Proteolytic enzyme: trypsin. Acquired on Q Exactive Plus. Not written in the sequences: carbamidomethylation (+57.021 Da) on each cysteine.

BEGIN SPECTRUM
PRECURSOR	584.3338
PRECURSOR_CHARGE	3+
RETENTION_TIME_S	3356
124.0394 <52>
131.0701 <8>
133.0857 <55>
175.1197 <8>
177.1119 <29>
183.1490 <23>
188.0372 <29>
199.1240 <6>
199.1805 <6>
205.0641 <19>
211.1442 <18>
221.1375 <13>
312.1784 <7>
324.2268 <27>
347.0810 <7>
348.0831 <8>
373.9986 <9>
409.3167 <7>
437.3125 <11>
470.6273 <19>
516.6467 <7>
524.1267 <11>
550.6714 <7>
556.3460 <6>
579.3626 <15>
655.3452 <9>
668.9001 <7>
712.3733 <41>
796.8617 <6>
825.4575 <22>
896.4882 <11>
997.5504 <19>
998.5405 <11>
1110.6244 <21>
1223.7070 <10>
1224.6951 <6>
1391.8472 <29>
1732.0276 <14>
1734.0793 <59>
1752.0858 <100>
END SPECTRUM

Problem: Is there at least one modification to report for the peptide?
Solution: Modified: yes (oxidation on M2).

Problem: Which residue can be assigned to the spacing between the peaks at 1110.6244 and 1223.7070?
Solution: That is a gap of 113.0826, so it matches leucine or isoleucine (L/I) (residue mass 113.0841).

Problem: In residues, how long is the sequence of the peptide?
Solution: It contains 16 residues.

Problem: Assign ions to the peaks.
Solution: 175.1197: y1+ +R | 312.1784: y2+ +H | 655.3452: y5+ +TIE | 712.3733: y6+ +G | 825.4575: y7+ +L | 896.4882: y8+ +A | 997.5504: y9+ +T | 1110.6244: y10+ +L | 1223.7070: y11+ +L | 668.9001: y12++ +L | 205.0641: b2+ +GM[+15.9949] | 324.2268: PIL internal | 437.3125: PILL internal

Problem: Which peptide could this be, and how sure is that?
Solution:
1. GM[+15.9949]PILLLTALGTIEHR (confidence 99%)

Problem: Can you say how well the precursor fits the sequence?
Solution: The m/z should be 584.3343 in theory, so the error is -0.9 ppm.

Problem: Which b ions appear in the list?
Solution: b2.

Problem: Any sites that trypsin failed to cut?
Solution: None were missed.

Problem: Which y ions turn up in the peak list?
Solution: y1, y2, y5, y6, y7, y8, y9, y10, y11 and y12.